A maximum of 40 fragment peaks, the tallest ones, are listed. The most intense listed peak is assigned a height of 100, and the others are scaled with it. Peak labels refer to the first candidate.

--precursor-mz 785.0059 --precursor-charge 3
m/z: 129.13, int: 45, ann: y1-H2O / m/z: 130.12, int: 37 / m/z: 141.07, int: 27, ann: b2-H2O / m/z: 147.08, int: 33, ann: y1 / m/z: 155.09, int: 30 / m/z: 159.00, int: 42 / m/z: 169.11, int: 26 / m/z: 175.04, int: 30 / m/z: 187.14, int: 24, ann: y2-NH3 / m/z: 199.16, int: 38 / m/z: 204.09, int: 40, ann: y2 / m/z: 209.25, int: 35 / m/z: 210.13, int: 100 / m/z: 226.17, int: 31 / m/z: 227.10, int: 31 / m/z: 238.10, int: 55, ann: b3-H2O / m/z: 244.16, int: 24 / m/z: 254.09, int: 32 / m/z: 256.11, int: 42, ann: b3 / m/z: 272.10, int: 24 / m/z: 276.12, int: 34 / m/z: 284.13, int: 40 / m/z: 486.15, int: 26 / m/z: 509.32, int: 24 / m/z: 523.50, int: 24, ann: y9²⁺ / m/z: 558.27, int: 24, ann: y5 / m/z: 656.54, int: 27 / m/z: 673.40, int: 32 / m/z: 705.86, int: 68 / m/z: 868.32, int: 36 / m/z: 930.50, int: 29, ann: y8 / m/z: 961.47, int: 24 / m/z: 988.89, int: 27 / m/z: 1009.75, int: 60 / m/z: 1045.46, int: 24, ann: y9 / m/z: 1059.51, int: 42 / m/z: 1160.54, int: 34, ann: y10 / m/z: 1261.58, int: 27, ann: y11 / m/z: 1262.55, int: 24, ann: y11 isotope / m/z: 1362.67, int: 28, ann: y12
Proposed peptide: GTPPWS[Phospho]DGLTTDDSERPQEGK, 0.60; else GT[Phospho]PPWSDGLTTDDSERPQEGK, 0.30
The doubt is over which residue is modified.
Protein match: Rab-like protein 6 (Rabl6, Q5U3K5) | Location: 525-545

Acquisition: Species of origin: Mus musculus. Spectra from Orbitrap Fusion Lumos. Expect fragment mass errors of up to 0.5 m/z.